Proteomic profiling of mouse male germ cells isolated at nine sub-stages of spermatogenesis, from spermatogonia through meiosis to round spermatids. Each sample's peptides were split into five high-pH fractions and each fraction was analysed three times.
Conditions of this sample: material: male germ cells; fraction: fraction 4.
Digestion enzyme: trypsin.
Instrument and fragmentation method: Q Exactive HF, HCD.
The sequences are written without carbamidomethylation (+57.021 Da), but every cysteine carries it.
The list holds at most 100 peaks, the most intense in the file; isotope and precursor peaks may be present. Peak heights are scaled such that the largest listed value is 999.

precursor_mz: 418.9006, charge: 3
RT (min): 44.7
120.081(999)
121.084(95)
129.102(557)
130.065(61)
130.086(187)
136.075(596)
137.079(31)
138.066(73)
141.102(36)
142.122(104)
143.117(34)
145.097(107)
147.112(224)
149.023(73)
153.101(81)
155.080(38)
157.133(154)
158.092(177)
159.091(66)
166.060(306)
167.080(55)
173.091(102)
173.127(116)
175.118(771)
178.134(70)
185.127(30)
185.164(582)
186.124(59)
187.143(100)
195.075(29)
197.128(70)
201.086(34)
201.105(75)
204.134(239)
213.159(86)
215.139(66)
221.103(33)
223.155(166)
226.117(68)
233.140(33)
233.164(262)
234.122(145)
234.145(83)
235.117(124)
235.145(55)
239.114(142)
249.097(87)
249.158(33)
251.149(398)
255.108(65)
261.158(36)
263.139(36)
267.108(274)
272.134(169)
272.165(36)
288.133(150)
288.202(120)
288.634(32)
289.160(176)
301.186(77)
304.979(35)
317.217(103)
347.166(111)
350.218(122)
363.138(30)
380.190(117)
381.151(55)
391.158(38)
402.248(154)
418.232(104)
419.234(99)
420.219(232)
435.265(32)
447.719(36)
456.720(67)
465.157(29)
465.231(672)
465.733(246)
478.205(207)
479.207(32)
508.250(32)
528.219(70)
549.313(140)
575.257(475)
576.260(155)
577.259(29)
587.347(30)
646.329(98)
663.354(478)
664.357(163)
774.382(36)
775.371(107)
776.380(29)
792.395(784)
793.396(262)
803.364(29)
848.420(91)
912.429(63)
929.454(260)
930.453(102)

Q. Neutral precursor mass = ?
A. Applying (m/z − 1.00728) × 3 yields 1253.680 Da.

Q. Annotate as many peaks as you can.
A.
| m/z | ion |
|---|---|
| 120.081 | F immonium |
| 792.395 | y6 |
| 175.118 | y1 |
| 465.231 | y7^2 |
| 185.164 | a2 |
| 663.354 | y5 |
| 251.149 | IH internal |
| 267.108 | HE internal |
| 793.396 | y6 13C |
| 233.164 | FI-28 internal |
| 929.454 | y7 |
| 465.733 | y7^2 13C |
| 158.092 | y1-17 |
| 289.160 | y2 |
| 272.134 | y2-17 |
| 223.155 | IH-28 internal |
| 664.357 | y5 13C |
| 402.248 | y3 |
| 239.114 | HE-28 internal |
| 549.313 | y4 |
| 350.218 | VIH internal |
| 380.190 | IHE internal |
| 775.371 | y6-17 |
| 930.453 | y7 13C |
| 646.329 | y5-17 |
| 121.084 | F immonium 13C |
| 249.097 | HE-18 internal |
| 213.159 | b2 |
| 528.219 | HENF internal |
| 456.720 | y7-17^2 |
| 912.429 | y7-17 |
| 381.151 | HEN internal |
| 391.158 | ENF internal |
| 774.382 | y6-18 |
| 261.158 | FI internal |
| 363.138 | HEN-18 internal |
| 776.380 | y6-17 13C |

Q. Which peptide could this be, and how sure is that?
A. IVIHENFINR (near certain)